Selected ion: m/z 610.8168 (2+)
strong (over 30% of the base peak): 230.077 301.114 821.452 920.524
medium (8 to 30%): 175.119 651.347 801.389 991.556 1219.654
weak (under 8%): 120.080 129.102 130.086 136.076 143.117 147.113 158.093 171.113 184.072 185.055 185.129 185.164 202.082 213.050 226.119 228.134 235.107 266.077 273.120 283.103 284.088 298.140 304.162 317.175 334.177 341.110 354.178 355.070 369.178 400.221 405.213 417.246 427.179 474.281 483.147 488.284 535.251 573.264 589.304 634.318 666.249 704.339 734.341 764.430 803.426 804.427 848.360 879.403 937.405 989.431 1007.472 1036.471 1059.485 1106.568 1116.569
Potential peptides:
#1 NDAVGIYALER [fair]
Precursor neutral mass: 1219.619 Da
Fragment annotation: Y immonium (136.076) | internal AV-CO (143.117) | y1-NH3+ (158.093) | internal AV (171.113) | y1+ (175.119) | internal AL (185.129) | a2+ (202.082) | b2-NH3+ (213.050) | internal AVG (228.134) | b2+ (230.077) | internal YA (235.107) | a3+ (273.120) | b3-H2O+ (283.103) | b3-NH3+ (284.088) | b3+ (301.114) | y2+ (304.162) | y5-H2O++ (317.175) | internal GIY (334.177) | y3-NH3+ (400.221) | internal GIYA (405.213) | y3+ (417.246) | y4+ (488.284) | y5-NH3+ (634.318) | y5+ (651.347) | y6+ (764.430) | y7-NH3+ (804.427) | y7+ (821.452) | y8+ (920.524) | y9+ (991.556)

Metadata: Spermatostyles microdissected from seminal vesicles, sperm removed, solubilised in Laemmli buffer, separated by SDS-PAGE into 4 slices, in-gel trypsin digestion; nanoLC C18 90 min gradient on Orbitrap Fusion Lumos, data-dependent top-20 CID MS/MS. Sample conditions: organism: Cuerna striata; material: spermatostyles (pooled from several males); extract: SDS-PAGE gel slice, in-gel tryptic digest; fraction: gel slice 3. Cleaved with trypsin. Recorded on Orbitrap Fusion Lumos.